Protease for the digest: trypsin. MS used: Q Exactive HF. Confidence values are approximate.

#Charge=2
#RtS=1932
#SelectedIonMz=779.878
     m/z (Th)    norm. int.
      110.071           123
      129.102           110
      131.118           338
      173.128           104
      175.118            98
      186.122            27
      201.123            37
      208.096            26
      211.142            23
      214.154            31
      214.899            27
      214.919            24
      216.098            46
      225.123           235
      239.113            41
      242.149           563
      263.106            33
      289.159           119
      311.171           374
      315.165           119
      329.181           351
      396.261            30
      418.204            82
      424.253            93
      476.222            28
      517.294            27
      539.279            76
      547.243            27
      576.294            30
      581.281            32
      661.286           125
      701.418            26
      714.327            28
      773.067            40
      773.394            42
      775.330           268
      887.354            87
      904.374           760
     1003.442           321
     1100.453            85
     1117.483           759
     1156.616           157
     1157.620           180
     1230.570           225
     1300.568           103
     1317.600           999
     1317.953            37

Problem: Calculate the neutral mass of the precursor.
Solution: 1557.741 Da, the result of (m/z minus 1.00728) times 2.

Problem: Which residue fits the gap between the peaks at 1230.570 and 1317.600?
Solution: The spacing of 87.030 matches serine (S), whose residue mass is 87.032.

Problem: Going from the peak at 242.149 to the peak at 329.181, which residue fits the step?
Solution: A gap of 87.032 fits serine (S), residue mass 87.032.

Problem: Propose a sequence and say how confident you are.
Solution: LQSINVENNEENR (99%)

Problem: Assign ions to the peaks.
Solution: 1317.60 [y11], 904.37 [y7], 1117.48 [y9], 242.15 [b2], 311.17 [b3-H2O], 329.18 [b3], 1003.44 [y8], 775.33 [y6], 225.12 [b2-NH3], 1230.57 [y10], 661.29 [y5], 315.17 [int. SIN], 289.16 [y2], 173.13 [int. SI-CO], 1300.57 [y11-NH3], 175.12 [y1], 424.25 [b4-H2O], 887.35 [y7-NH3], 1100.45 [y9-NH3], 418.20 [y3], 539.28 [b5-NH3], 216.10 [int. QS], 201.12 [int. SI], 214.15 [a2], 714.33 [y12-H2O++], 547.24 [y4]

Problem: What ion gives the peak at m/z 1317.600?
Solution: The annotation at m/z 1317.600 is y11, which stands for the last 11 residues (SINVENNEENR), charge 1+.